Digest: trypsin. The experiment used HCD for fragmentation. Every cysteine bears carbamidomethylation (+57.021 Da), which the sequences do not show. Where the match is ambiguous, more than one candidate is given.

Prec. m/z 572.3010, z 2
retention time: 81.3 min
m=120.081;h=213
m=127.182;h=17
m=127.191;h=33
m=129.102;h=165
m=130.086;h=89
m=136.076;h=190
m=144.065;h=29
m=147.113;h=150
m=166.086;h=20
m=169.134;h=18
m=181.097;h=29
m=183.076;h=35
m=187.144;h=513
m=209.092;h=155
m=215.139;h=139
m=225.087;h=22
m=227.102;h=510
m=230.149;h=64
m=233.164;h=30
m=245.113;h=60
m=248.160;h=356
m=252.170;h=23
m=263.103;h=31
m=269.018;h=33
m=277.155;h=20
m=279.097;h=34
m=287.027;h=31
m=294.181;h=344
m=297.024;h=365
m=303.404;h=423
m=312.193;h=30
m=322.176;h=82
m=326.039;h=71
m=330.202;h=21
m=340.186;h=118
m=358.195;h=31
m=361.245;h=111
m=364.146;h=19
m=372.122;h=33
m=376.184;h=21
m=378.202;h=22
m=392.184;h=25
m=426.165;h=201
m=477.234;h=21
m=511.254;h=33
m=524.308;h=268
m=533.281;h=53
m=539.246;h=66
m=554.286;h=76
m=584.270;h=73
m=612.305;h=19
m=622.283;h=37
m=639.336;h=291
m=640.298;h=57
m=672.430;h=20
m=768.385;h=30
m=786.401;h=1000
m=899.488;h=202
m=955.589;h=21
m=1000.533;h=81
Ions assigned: 147.113 y(1), 248.160 y(2), 361.245 y(3), 524.308 y(4), 639.336 y(5), 786.401 y(6), 899.488 y(7), 1000.533 y(8), 144.065 b(1), 245.113 b(2), 358.195 b(3), 129.102 y(1)-H2O, 130.086 y(1)-NH3, 230.149 y(2)-H2O, 768.385 y(6)-H2O, 227.102 b(2)-H2O, 340.186 b(3)-H2O, 330.202 a(3), 187.144 int. TL-CO, 215.139 int. TL, 263.103 int. FD, 277.155 int. YL, 279.097 int. DY, 376.184 int. LFD, 378.202 int. YLT, 392.184 int. DYL, 426.165 int. FDY, 477.234 int. TLFD, 539.246 int. LFDY, 120.081 imm(F), 136.076 imm(Y)
Proposed peptide: [+42.0106]-TTLFDYLTK [secure]
Modified residues: acetylation on the N-terminus | Chemical formula: C54H82N10O17 | Monoisotopic mass: 1142.5859 Da | Bond coverage: 8 of 8 | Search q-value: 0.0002 | Measured neutral mass: 1142.587 Da